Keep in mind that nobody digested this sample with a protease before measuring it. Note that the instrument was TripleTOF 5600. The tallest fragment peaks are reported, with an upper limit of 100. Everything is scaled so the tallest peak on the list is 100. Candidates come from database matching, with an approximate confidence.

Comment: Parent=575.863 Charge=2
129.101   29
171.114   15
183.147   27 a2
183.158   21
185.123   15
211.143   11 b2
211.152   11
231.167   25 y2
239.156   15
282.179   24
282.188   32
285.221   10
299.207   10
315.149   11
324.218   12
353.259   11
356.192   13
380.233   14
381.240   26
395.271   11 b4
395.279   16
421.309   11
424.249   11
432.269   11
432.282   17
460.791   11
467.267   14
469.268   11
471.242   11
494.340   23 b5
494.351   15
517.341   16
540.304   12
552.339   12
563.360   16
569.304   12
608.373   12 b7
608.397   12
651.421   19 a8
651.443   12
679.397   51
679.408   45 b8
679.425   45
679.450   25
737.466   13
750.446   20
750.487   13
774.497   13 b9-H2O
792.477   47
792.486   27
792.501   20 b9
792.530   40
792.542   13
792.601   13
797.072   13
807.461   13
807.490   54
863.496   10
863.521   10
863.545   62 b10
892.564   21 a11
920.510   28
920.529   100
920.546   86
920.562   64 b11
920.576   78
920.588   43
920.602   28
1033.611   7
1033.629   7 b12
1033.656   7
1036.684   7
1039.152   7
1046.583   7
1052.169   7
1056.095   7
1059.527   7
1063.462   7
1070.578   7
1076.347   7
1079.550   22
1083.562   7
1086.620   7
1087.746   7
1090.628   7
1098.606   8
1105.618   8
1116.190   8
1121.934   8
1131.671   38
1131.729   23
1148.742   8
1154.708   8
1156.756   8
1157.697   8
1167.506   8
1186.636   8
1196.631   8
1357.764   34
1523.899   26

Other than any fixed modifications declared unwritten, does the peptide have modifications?
Nope.

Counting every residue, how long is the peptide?
It contains 13 residues.

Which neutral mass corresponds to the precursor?
(m/z − 1.00728) × 2 = 1149.711 Da.

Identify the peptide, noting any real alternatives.
IPIAVGGALAGLV 0.98

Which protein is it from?
Lysosome-associated membrane glycoprotein 1 (LAMP1, P11279), residues 384 to 396.

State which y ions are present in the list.
y2.